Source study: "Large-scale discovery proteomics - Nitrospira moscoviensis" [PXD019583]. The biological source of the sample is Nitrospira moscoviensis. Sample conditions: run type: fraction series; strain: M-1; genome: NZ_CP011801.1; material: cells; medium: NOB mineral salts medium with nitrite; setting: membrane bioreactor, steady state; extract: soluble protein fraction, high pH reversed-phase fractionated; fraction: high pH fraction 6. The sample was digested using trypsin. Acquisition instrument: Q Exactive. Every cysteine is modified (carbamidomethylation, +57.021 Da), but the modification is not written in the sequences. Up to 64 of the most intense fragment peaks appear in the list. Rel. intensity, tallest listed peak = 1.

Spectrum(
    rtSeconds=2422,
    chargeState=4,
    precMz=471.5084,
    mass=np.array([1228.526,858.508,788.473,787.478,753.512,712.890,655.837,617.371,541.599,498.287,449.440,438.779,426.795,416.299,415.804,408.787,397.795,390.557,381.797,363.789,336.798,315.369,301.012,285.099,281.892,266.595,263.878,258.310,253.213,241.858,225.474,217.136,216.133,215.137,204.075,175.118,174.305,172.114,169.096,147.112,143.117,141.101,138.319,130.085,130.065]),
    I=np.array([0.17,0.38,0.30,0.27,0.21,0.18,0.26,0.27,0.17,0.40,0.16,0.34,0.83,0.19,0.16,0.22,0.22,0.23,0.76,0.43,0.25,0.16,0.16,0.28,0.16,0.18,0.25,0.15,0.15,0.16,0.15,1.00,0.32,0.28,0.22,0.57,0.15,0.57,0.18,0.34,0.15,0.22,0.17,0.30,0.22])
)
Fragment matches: {"y1": 175.12, "a2": 217.14, "y3": 416.30, "y9++": 498.29, "y5": 617.37, "y12++": 655.84, "y7": 787.48, "y8": 858.51}
Interpretation: MISKLDEAHAAVNSLKR [probable, 90%]
Mods: none | Elemental formula: C80H139N25O25S | Theoretical neutral mass: 1882.0095 Da | Precursor mass error: -2.6 ppm | Bond coverage: 7 of 16 | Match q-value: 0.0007 | From protein: Ribbon-helix-helix protein CopG domain-containing protein (NITMOv2_1933, A0A0K2GCN0) | Residues: 66-82 | Order not shown by the fragments: M1-L5, D6-A8, A11-V12, N13-S14, L15-K16